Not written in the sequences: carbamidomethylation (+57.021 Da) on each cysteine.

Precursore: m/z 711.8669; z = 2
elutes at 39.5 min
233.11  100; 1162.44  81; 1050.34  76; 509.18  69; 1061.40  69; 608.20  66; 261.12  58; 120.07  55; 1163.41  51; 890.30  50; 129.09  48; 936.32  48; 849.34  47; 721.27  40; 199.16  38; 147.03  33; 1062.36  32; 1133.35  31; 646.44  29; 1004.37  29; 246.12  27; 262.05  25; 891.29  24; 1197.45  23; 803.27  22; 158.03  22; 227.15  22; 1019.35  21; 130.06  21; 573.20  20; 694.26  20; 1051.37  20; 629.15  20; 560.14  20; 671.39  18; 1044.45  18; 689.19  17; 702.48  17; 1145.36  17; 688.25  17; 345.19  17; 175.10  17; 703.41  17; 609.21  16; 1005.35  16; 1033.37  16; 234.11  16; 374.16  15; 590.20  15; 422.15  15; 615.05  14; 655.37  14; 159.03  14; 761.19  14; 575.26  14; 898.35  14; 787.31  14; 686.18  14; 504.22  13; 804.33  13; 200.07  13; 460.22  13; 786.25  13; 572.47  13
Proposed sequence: LFTGNSDQNTVVK, probability 99%
Mods: none; Elemental formula: C61H99N17O22; Monoisotopic mass: 1421.7151 Da; Share of listed intensity explained: 44%; Cleavages seen: 11 of 12; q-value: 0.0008; From protein: Metalloendopeptidase (A0A913Y2P2); Residues: 388-400; Neutral mass: 1421.719 Da; Residues whose order the peaks leave open: N9-T10
Annotation: 120.07 F immonium; 129.09 y1-H2O; 147.03 y1; 233.11 a2; 246.12 y2; 261.12 b2; 345.19 y3; 560.14 y5; 655.37 y12 2+; 688.25 y6; 786.25 y7-NH3; 803.27 y7; 804.33 y7 iso1; 890.30 y8; 891.29 y8 iso1; 1004.37 y9; 1005.35 y9 iso1; 1061.40 y10; 1062.36 y10 iso1; 1162.44 y11; 1163.41 y11 iso1

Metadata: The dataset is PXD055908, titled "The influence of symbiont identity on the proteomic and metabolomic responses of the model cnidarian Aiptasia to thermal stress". Sample species: Exaiptasia diaphana. The sample: material: host tissue fraction (symbionts removed). Enzyme: trypsin. The measurements used Orbitrap Fusion Lumos as the mass spectrometer and HCD for fragmentation. MS2 resolution: low (0.5 m/z tolerance).